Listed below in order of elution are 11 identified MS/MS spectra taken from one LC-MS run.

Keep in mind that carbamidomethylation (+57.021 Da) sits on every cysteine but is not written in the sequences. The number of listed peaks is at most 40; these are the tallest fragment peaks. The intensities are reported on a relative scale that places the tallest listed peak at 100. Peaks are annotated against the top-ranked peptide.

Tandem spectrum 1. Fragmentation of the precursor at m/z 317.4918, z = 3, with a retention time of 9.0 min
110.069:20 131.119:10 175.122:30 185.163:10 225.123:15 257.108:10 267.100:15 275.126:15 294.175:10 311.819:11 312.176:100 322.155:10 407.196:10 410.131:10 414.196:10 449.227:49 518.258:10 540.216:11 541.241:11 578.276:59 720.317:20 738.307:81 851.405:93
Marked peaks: {"y1": 175.122, "y2": 312.176, "y3(2+)": 225.123, "y4": 578.276, "y5": 738.307, "y6": 851.405, "a2": 185.163, "parent-NH3(3+)": 311.819, "HH internal": 275.126, "immonium H": 110.069}
Suggested sequence: VLCEHHR - 99%
Calculated monoisotopic mass: 949.4552 Da
Error: -1.7 ppm
Matched intensity: 70%
Neutral mass: 949.454 Da
Order not shown by the fragments: none

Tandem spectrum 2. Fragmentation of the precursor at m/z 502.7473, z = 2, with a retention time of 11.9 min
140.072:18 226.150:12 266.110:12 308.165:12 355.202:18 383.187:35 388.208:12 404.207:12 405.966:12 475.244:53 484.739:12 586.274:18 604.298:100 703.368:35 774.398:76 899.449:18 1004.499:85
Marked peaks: {"y5": 475.244, "y6": 604.298, "y7": 703.368, "y8": 774.398, "y6-H2O": 586.274, "b4-H2O": 383.187}
Suggested sequence: ETAVESSGPK - 90%
Calculated monoisotopic mass: 1003.4822 Da
Error: -2.1 ppm
Matched intensity: 59%
Neutral mass: 1003.480 Da
Order not shown by the fragments: E1-T2, S6-K10

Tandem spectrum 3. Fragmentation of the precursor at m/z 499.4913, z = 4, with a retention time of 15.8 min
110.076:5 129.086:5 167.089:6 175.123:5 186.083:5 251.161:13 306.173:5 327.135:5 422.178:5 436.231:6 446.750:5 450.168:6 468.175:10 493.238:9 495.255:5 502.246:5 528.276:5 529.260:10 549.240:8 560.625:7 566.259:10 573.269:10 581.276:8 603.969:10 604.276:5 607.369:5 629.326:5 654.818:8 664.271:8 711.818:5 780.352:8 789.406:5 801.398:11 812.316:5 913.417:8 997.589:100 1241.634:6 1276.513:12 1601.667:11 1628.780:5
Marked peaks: {"y10(2+)": 604.276, "y11(2+)": 654.818, "y12(2+)": 711.818, "y13(2+)": 780.352, "y14(3+)": 566.259, "b2": 186.083, "b4": 436.231, "y8-H2O(2+)": 502.246}
Suggested sequence: GQLHHNTGEETRLEMDK - 90%
Calculated monoisotopic mass: 1993.9276 Da
Error: +4.3 ppm
Matched intensity: 14%
Neutral mass: 1993.936 Da
Order not shown by the fragments: G1-Q2, G8-K17

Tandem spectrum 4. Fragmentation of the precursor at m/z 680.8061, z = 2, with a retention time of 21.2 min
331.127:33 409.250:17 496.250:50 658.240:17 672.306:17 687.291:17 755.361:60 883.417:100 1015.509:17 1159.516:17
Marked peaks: {"y6": 755.361, "y7": 883.417, "y9": 1159.516, "b3": 331.127, "parent-NH3(2+)": 672.306}
Suggested sequence: SNEFQCVSPHR - 90%
Calculated monoisotopic mass: 1359.5990 Da
Error: -1.0 ppm
Matched intensity: 66%
Neutral mass: 1359.598 Da
Order not shown by the fragments: S1-N2, C6-R11

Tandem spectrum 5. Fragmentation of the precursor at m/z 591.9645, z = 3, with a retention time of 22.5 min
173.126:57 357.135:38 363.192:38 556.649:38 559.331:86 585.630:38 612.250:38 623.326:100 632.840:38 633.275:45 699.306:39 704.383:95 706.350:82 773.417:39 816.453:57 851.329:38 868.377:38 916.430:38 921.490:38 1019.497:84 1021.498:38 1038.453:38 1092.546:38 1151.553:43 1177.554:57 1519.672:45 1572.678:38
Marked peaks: {"y3": 363.192, "y5": 623.326, "y10": 1092.546, "b11": 1151.553, "b12(2+)": 632.840, "b13(2+)": 706.350}
Suggested sequence: KVTHDTPDGSILM[Oxidation]STR - 90%
Calculated monoisotopic mass: 1772.8727 Da
Error: -0.6 ppm
Matched intensity: 25%
Neutral mass: 1772.872 Da
Order not shown by the fragments: K1-T6, P7-I11, S14-R16

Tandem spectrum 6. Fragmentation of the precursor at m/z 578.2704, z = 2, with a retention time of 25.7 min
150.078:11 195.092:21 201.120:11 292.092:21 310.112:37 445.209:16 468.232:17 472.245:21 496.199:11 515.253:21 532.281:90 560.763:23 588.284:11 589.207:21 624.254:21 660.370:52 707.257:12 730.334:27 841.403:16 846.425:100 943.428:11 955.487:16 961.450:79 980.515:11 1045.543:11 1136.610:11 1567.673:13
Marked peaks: {"y4": 532.281, "y7": 846.425, "y8": 961.450, "b2": 195.092, "b3": 310.112, "b4": 496.199, "b6": 624.254, "y4-NH3": 515.253, "y8-H2O": 943.428}
Suggested sequence: GHDWGAPPYR - 90%
Calculated monoisotopic mass: 1154.5257 Da
Error: +0.4 ppm
Matched intensity: 55%
Neutral mass: 1154.526 Da
Order not shown by the fragments: G1-H2, G5-A6, P7-R10

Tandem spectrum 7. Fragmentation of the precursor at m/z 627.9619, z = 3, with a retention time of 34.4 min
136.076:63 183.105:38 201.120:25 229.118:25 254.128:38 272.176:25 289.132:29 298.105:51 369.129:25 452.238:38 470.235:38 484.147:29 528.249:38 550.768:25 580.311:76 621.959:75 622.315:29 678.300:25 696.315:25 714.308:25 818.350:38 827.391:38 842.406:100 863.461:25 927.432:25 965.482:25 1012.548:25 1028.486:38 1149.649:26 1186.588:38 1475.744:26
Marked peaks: {"y4": 580.311, "y6": 842.406, "y7": 1028.486, "y13(2+)": 827.391, "b2": 229.118, "b6": 696.315, "b6-H2O": 678.300, "a2": 201.120, "parent-H2O(3+)": 621.959, "CHA internal": 369.129, "immonium Y": 136.076}
Suggested sequence: EVVCHASAWDFYNRK - 90%
Calculated monoisotopic mass: 1880.8628 Da
Error: +0.6 ppm
Matched intensity: 45%
Neutral mass: 1880.864 Da
Order not shown by the fragments: E1-V2, V3-A6, S7-A8, D10-F11, Y12-K15

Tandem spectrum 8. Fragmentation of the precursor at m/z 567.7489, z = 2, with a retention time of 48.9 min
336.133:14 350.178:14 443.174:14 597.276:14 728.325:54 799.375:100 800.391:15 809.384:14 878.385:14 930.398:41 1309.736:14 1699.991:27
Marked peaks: {"y6": 728.325, "y7": 799.375, "y8": 930.398, "b3": 336.133}
Suggested sequence: GFMAMFSSEK - 90%
Calculated monoisotopic mass: 1133.4886 Da
Error: -4.7 ppm
Matched intensity: 63%
Neutral mass: 1133.483 Da
Order not shown by the fragments: G1-F2, M5-K10

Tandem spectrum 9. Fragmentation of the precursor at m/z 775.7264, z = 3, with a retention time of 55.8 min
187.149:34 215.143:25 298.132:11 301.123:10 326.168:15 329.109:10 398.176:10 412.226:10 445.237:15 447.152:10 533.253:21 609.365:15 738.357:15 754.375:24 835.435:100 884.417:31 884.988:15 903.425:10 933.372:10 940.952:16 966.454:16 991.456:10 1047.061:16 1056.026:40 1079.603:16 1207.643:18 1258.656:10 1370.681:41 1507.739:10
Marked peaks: {"y7": 835.435, "y8": 966.454, "y11": 1370.681, "y12": 1507.739, "y12(2+)": 754.375, "y14(2+)": 884.417, "y17(2+)": 1056.026, "b4": 445.237, "b3-H2O": 326.168}
Suggested sequence: TLETLPYHYQLMPEYASLR - 90%
Calculated monoisotopic mass: 2324.1511 Da
Error: +2.7 ppm
Matched intensity: 50%
Neutral mass: 2324.157 Da
Order not shown by the fragments: T1-L2, E3-T4, P6-Y7, Y9-L11, P13-R19

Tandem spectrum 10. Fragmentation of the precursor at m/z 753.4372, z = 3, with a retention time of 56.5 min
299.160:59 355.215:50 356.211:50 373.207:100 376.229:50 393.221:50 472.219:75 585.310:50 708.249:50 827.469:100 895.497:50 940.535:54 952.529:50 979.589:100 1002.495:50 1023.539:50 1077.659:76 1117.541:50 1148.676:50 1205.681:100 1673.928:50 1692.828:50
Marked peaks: {"y3": 373.207, "y7": 827.469, "y8": 940.535, "y16(2+)": 895.497, "y17(2+)": 952.529, "b12": 1205.681, "b16": 1673.928}
Suggested sequence: AALVNGRPLSPELLNQLVPEK - 90%
Calculated monoisotopic mass: 2257.2794 Da
Error: +4.6 ppm
Matched intensity: 37%
Neutral mass: 2257.290 Da
Order not shown by the fragments: A1-V4, G6-E12, N15-Q16, L17-V18, P19-K21

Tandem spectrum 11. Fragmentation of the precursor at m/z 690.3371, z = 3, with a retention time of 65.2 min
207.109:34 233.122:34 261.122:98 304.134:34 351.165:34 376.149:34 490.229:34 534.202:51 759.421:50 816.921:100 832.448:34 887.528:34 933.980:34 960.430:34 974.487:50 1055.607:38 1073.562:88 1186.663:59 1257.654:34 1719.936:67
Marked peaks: {"y8": 974.487, "y9": 1073.562, "y10": 1186.663, "y13(2+)": 759.421, "y14(2+)": 816.921, "y16(2+)": 933.980, "DPY internal": 376.149}
Suggested sequence: DSFSDPYAIVSFLHQSQK - 90%
Calculated monoisotopic mass: 2067.9902 Da
Error: -0.3 ppm
Matched intensity: 43%
Neutral mass: 2067.989 Da
Order not shown by the fragments: D1-S2, F3-S4, P6-A8, S11-K18

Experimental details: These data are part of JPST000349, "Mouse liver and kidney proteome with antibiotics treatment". The sample was obtained from Mus musculus. The sample: material: kidney. Digestion enzyme: trypsin. MS instrument: TripleTOF 5600.